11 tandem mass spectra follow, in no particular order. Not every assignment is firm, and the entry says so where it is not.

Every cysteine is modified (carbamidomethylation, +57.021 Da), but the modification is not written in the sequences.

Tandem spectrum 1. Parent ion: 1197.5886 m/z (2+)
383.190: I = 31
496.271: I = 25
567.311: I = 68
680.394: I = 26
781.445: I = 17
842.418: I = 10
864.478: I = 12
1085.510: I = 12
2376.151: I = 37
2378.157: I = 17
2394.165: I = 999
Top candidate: [Delta:H(2)C(2)]-ENLLALTTTYYNEGHCVLEK [40%]
Labelled peaks: 842.418 = y7; 1085.510 = y9; 383.190 = b3; 496.271 = b4; 567.311 = b5; 680.394 = b6; 781.445 = b7; 864.478 = b8-H2O; 2394.165 = p

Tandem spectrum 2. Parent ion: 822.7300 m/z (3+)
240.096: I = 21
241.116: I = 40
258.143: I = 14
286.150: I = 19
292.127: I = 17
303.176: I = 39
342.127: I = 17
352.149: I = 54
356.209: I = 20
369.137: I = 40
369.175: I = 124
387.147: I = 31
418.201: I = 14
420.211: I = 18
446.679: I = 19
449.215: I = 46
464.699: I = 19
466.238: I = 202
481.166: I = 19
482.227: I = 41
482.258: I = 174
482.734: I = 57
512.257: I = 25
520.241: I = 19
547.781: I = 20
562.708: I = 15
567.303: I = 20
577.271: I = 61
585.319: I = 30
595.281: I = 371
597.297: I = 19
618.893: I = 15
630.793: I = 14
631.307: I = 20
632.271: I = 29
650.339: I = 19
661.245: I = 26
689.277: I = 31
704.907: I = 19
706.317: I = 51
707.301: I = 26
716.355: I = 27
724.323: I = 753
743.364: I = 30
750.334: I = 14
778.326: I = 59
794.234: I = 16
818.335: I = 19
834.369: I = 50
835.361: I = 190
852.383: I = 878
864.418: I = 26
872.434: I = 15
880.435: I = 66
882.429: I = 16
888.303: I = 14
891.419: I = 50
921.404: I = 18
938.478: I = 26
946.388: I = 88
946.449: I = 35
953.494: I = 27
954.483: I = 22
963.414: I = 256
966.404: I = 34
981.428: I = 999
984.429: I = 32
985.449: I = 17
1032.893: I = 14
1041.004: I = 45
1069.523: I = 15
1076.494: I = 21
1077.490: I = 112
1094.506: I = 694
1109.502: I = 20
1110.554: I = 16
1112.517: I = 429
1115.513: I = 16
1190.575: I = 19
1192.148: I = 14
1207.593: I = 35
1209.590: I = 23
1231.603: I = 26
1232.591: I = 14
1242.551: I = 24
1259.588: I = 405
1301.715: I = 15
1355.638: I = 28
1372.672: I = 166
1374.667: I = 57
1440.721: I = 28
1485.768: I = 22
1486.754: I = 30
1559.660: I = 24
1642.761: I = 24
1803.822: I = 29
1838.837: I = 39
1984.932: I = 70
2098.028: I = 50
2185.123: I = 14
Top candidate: LQ[Ammonia-loss]QLFNHTM[Oxidation]FILEQEEYQR [25%]; or LQQ[Ammonia-loss]LFNHTM[Oxidation]FILEQEEYQR [25%]; or LQQLFN[Ammonia-loss]HTM[Oxidation]FILEQEEYQR [20%]
The doubt is over which residue is modified.
Labelled peaks, taking the likeliest candidate: 303.176 = y2; 466.238 = y3; 595.281 = y4; 724.323 = y5; 852.383 = y6; 981.428 = y7; 1094.506 = y8; 1207.593 = y9; 1112.517 = b9; 1259.588 = b10; 1372.672 = b11; 1485.768 = b12; 286.150 = y2-NH3; 449.215 = y3-NH3; 577.271 = y4-H2O; 706.317 = y5-H2O; 707.301 = y5-NH3; 834.369 = y6-H2O; 835.361 = y6-NH3; 963.414 = y7-H2O; 1076.494 = y8-H2O; 1077.490 = y8-NH3; 1190.575 = y9-NH3; 1242.551 = b10-NH3; 1355.638 = b11-NH3; 240.096 = int Q[Ammonia-loss]Q; 292.127 = int YQ; 369.137 = int EQE-H2O; 387.147 = int EQE; 512.257 = int LFNH

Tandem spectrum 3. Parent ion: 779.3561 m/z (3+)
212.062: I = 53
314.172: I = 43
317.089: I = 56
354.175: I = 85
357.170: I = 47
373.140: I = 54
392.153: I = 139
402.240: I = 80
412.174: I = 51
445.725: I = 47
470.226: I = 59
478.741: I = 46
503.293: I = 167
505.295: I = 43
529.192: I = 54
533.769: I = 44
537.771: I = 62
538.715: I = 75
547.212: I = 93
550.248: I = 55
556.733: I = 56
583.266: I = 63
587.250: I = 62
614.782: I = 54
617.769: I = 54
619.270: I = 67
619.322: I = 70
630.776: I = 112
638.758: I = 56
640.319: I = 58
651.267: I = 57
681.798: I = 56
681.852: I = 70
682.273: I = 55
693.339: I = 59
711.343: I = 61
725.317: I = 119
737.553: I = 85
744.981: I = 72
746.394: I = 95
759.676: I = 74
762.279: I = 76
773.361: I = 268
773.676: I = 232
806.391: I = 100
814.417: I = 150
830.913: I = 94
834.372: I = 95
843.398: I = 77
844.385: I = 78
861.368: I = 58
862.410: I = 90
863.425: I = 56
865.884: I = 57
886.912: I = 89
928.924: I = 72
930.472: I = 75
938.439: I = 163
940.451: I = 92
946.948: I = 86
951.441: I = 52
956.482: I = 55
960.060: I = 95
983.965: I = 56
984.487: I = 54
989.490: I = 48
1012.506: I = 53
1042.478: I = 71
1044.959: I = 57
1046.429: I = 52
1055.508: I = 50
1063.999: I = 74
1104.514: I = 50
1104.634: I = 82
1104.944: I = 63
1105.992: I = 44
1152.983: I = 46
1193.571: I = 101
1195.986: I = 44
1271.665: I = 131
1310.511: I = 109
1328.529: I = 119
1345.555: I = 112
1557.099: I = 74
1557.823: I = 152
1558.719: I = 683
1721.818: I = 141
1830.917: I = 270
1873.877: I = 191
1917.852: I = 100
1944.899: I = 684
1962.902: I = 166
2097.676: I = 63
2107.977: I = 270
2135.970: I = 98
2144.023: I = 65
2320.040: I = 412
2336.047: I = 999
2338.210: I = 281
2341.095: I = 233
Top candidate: NNYATMRPDSTEIDQD[Dehydrated]TINR [35%]
Labelled peaks: 402.240 = y3; 503.293 = y4; 843.398 = y7; 956.482 = y8; 478.741 = y8++; 886.912 = y15++; 1873.877 = y16; 1944.899 = y17; 2107.977 = y18; 392.153 = b3; 711.343 = y6-NH3; 470.226 = y8-NH3++; 928.924 = y16-NH3++; 547.212 = b5-NH3; 834.372 = b7-NH3; 1046.429 = b9-NH3; 617.769 = b11-NH3++; 681.798 = b12-H2O++; 682.273 = b12-NH3++; 773.361 = p-H2O+++; 773.676 = p-NH3+++; 2336.047 = p

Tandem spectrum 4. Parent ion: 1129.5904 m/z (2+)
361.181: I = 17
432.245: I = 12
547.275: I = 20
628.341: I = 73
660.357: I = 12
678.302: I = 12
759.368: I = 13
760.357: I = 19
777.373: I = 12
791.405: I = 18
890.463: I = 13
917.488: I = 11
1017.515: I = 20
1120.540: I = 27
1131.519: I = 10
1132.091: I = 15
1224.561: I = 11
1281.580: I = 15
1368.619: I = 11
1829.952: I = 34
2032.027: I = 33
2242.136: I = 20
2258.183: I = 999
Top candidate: IISN[Deamidated]NLSNIEELKEIDADVK [70%]; or IISNN[Deamidated]LSNIEELKEIDADVK [5%]; or IISNNLSN[Deamidated]IEELKEIDADVK [5%]
The doubt is over which residue is modified.
Source protein: Pyruvate dehydrogenase E1 component subunit alpha, testis-specific form, mitochondrial (Pdha2, P35487)
Protein's organism: Mus musculus
Labelled peaks, taking the likeliest candidate: 432.245 = y4; 547.275 = y5; 660.357 = y6; 917.488 = y8; 1829.952 = y16; 2032.027 = y18; 791.405 = b14-NH3++; 2258.183 = p

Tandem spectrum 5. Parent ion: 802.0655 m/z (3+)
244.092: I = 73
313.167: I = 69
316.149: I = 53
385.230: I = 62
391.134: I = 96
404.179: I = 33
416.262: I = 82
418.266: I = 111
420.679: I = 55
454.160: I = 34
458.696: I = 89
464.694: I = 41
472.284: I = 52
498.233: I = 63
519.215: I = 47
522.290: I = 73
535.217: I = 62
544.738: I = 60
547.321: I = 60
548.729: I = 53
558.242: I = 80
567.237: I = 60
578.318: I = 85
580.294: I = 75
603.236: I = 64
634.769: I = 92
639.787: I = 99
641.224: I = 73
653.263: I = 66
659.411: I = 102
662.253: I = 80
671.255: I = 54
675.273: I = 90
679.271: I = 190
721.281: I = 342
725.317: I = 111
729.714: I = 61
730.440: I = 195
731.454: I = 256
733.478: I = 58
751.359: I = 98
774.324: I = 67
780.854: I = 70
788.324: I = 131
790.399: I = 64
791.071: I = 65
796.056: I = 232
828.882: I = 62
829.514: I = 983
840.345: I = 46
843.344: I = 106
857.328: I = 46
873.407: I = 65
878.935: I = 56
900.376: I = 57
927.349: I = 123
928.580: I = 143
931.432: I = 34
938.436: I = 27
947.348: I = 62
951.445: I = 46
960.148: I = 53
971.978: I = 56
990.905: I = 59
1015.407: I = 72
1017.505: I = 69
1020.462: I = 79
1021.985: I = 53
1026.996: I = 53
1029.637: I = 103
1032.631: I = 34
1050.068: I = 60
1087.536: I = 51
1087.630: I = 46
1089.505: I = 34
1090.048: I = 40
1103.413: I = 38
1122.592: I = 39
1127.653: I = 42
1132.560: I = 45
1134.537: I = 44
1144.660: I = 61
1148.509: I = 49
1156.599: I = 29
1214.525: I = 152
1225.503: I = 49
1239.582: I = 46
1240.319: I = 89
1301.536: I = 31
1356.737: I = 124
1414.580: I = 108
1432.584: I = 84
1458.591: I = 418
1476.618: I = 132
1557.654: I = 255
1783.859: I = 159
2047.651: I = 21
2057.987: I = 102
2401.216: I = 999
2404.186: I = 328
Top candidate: QQN[Deamidated]SHGGFSSTQDTVVALQALSK [60%]; or QQ[Deamidated]NSHGGFSSTQDTVVALQALSK [20%]; or Q[Deamidated]QNSHGGFSSTQDTVVALQALSK [5%]
The doubt is over which residue is modified.
Source protein: Pregnancy zone protein (Pzp, Q61838)
Protein's organism: Mus musculus
Labelled peaks, taking the likeliest candidate: 418.266 = y4; 659.411 = y6; 730.440 = y7; 829.514 = y8; 928.580 = y9; 1029.637 = y10; 1144.660 = y11; 653.263 = b6; 1476.618 = b14; 788.324 = b15++; 873.407 = b17++; 2057.987 = b20; 1127.653 = y11-NH3; 1356.737 = y13-NH3; 927.349 = b9-NH3; 679.271 = b13-H2O++; 1458.591 = b14-H2O; 1557.654 = b15-H2O; 828.882 = b16-H2O++; 1020.462 = b20-H2O++; 796.056 = p-H2O+++; 2404.186 = p; 316.149 = int DTV; 404.179 = int SSTQ

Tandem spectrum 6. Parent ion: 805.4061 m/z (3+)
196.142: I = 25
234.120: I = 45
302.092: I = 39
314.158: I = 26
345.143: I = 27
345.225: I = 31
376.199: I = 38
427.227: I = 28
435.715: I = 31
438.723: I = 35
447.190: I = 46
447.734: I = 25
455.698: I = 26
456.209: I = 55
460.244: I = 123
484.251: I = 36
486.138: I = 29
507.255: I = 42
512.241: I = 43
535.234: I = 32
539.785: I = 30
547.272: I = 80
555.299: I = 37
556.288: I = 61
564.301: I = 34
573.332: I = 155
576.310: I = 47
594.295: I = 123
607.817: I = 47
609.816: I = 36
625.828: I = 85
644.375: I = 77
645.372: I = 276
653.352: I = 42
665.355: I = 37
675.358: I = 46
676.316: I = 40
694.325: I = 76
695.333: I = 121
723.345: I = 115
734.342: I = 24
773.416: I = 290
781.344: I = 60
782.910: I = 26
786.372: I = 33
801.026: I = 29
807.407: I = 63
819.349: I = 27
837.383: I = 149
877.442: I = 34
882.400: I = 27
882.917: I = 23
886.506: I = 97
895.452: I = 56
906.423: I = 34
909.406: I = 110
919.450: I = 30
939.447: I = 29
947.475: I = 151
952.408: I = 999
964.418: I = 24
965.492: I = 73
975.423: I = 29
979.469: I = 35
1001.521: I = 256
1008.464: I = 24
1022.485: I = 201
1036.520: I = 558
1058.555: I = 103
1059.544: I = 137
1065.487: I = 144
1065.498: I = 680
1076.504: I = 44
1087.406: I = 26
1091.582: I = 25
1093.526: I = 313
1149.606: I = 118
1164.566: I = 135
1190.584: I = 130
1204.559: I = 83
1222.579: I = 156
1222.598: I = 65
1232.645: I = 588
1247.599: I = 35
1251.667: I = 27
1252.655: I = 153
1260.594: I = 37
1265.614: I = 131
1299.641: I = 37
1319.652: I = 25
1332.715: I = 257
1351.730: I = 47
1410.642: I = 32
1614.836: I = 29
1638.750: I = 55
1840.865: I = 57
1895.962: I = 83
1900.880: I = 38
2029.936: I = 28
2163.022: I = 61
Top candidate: LHPMSQLSAAITVLN[Deamidated]NESNFAR [98%]
Theoretical neutral mass: 2413.2060 Da
Bonds covered: 12 of 21
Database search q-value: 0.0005
Source protein: Citrate synthase (Csl, Q80X68)
Protein's organism: Mus musculus
Labelled peaks: 594.295 = y5; 723.345 = y6; 837.383 = y7; 952.408 = y8; 1065.498 = y9; 1164.566 = y10; 1265.614 = y11; 694.325 = b6; 807.407 = b7; 447.734 = b8++; 965.492 = b9; 1036.520 = b10; 1149.606 = b11; 625.828 = b12++; 675.358 = b13++; 376.199 = y3-NH3; 1247.599 = y11-H2O; 676.316 = b6-H2O; 438.723 = b8-H2O++; 947.475 = b9-H2O; 1232.645 = b12-H2O; 1332.715 = b13-NH3; 1076.504 = b20-NH3++

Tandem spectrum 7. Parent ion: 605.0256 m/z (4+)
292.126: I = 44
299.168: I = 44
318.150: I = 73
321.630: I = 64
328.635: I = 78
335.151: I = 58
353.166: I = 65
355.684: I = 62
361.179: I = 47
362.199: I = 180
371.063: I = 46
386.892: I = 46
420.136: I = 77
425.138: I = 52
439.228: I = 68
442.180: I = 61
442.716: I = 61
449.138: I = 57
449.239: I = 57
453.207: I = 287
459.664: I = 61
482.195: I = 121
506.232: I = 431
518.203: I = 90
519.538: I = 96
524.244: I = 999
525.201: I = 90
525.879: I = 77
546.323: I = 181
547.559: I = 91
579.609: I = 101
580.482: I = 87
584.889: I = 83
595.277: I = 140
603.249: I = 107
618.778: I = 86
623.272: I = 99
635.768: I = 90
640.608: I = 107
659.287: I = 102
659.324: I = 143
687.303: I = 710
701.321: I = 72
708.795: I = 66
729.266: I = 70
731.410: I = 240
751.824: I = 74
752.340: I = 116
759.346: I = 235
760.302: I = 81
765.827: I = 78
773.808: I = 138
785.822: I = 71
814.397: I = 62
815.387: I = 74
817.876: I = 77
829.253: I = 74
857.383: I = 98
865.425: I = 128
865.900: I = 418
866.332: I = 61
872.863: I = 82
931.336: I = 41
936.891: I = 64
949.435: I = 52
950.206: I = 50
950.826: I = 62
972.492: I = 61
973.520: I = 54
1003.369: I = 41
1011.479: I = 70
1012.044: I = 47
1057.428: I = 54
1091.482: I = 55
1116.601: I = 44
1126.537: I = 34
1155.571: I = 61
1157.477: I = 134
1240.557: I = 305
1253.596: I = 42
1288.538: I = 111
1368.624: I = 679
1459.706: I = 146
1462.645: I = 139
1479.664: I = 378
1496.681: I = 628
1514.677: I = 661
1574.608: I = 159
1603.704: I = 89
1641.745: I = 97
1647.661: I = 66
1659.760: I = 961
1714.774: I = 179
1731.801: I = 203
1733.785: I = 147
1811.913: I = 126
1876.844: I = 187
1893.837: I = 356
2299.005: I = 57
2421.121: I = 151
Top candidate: HVDTAYAYQVEEEIGQAIQSK with a calcium ion in place of two protons (+37.947 Da); the site is not settled [90%]
Labelled peaks: 362.199 = y3; 546.323 = y5; 731.410 = y7; 1011.479 = y9; 1368.624 = y12; 1496.681 = y13; 1659.760 = y14; 865.900 = y15++; 1893.837 = y16; 453.207 = b4; 524.244 = b5; 687.303 = b6; 1479.664 = y13-NH3; 1641.745 = y14-H2O; 857.383 = y15-NH3++; 1876.844 = y16-NH3; 506.232 = b5-H2O; 335.151 = b6-H2O++; 292.126 = int YQ; 299.168 = int IGQ

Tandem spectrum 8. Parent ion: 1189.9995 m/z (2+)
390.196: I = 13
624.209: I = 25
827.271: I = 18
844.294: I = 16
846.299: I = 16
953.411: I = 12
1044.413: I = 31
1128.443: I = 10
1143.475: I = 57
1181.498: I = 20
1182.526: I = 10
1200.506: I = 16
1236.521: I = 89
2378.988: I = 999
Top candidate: FSCNN[Deamidated]GYSLVGPESSTCQADGK [75%]; or FSCN[Deamidated]NGYSLVGPESSTCQADGK [10%]
The doubt is over which residue is modified.
Source protein: Sushi domain-containing protein 2 (Susd2, Q9DBX3)
Protein's organism: Mus musculus
Labelled peaks, taking the likeliest candidate: 390.196 = y4; 953.411 = y9; 1236.521 = y12; 624.209 = b5; 844.294 = b7; 1044.413 = b9; 1143.475 = b10; 1200.506 = b11; 827.271 = b7-NH3; 1181.498 = p-NH3++; 2378.988 = p

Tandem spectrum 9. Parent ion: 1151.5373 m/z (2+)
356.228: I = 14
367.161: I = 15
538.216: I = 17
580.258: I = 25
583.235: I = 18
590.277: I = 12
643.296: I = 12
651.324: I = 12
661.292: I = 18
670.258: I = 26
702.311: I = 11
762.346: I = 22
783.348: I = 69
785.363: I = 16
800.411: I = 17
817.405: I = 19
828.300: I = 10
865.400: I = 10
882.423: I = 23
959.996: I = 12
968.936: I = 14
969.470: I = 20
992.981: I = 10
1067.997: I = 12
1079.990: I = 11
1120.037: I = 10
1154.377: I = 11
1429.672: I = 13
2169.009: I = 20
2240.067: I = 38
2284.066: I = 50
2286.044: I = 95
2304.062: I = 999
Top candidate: GKPTLESSSDAM[Oxidation]TVVLSTDYAN [90%]
Theoretical neutral mass: 2301.0682 Da
Bonds covered: 7 of 21
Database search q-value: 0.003
Source protein: CUB and zona pellucida-like domain-containing protein 1 (Cuzd1, P70412)
Protein's organism: Mus musculus
Peptide ends: one end was not made by the enzyme
Labelled peaks: 367.161 = y3; 583.235 = y5; 670.258 = y6; 783.348 = y7; 882.423 = y8; 800.411 = b8; 661.292 = b13++; 865.400 = y8-NH3; 702.311 = b14-NH3++

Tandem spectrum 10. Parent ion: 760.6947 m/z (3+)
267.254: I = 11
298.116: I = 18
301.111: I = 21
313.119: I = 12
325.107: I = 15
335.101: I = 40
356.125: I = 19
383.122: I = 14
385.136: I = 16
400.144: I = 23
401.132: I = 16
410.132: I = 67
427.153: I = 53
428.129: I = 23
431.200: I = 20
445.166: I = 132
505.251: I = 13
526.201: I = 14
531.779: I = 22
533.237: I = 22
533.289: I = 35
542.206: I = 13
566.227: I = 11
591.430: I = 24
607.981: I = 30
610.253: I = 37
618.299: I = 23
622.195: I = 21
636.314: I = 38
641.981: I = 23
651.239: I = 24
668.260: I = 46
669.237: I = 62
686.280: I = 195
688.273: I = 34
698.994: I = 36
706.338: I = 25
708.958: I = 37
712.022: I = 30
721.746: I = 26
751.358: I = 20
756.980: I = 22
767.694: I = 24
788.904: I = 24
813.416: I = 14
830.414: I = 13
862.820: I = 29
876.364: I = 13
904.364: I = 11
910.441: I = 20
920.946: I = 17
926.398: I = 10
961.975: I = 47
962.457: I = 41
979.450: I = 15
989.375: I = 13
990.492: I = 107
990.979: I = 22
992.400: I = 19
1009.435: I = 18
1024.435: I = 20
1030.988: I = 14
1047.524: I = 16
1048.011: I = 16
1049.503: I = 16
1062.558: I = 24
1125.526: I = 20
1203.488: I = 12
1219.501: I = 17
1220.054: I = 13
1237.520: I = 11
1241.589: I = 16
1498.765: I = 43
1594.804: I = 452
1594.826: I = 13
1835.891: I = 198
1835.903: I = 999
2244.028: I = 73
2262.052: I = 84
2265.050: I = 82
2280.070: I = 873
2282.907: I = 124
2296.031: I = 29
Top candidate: GENGSP[Oxidation]GAPGAP[Oxidation]GHP[Oxidation]GPPGPVGPSGK [10%]; or GENGSP[Oxidation]GAPGAP[Oxidation]GHPGPP[Oxidation]GPVGPSGK [10%]; or GENGSP[Oxidation]GAP[Oxidation]GAPGHP[Oxidation]GPPGPVGPSGK [10%]; or GENGSP[Oxidation]GAP[Oxidation]GAPGHPGPP[Oxidation]GPVGPSGK [10%]
The doubt is over which residue is modified.
Labelled peaks, taking the likeliest candidate: 1062.558 = y12; 531.779 = y12++; 1594.804 = y18; 1835.903 = y21; 961.975 = y22++; 990.492 = y23++; 1047.524 = y24++; 301.111 = b3; 445.166 = b5; 686.280 = b8; 1024.435 = b12; 788.904 = y18-H2O++; 427.153 = b5-H2O; 668.260 = b8-H2O; 669.237 = b8-NH3; 2280.070 = p

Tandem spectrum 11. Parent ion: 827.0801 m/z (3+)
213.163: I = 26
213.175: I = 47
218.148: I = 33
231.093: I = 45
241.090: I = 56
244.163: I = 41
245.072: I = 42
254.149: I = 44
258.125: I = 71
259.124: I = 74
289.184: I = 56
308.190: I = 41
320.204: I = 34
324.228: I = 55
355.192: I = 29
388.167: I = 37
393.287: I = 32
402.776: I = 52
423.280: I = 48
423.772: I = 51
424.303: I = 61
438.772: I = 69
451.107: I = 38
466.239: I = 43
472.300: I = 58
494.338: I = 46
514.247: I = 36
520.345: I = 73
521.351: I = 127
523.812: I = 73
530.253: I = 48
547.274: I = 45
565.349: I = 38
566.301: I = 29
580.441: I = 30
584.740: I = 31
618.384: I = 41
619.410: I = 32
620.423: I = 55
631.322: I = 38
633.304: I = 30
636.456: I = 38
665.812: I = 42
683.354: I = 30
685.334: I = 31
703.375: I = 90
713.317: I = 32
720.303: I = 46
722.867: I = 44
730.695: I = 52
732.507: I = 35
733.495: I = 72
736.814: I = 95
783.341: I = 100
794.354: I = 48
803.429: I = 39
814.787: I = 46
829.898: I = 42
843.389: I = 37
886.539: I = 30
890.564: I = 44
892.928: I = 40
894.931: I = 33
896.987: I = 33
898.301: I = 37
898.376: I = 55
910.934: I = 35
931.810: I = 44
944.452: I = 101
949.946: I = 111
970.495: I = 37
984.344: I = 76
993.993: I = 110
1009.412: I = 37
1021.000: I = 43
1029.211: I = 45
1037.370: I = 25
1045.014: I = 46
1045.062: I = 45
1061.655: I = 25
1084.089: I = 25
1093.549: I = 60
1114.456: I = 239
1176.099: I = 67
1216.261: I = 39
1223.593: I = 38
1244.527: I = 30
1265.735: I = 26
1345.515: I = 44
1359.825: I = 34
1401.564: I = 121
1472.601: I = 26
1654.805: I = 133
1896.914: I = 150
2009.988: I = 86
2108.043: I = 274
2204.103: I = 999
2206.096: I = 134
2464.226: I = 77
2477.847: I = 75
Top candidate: QFPPILVVLASAESEDDVEEAAK with a sodium ion in place of a proton (+21.982 Da) (unlocalised) [90%]
Labelled peaks: 218.148 = y2; 289.184 = y3; 547.274 = y5; 783.341 = y7; 898.376 = y8; 1114.456 = y10; 1401.564 = y13; 1472.601 = y14; 736.814 = y14++; 1896.914 = y18; 2009.988 = y19; 2204.103 = y21; 1176.099 = y22++; 530.253 = y5-NH3; 1009.412 = y9-H2O; 1045.014 = y20-H2O++; 1093.549 = y21-H2O++; 258.125 = b2-H2O; 566.301 = b5-NH3; 1061.655 = b10-NH3; 324.228 = int PIL

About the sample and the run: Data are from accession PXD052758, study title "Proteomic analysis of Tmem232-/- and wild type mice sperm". The sample is from Mus musculus. The protease here was trypsin. Mass spectrometer used: timsTOF Pro. Fragment m/z values are singly charged equivalents where a charge could be assigned, and as recorded otherwise.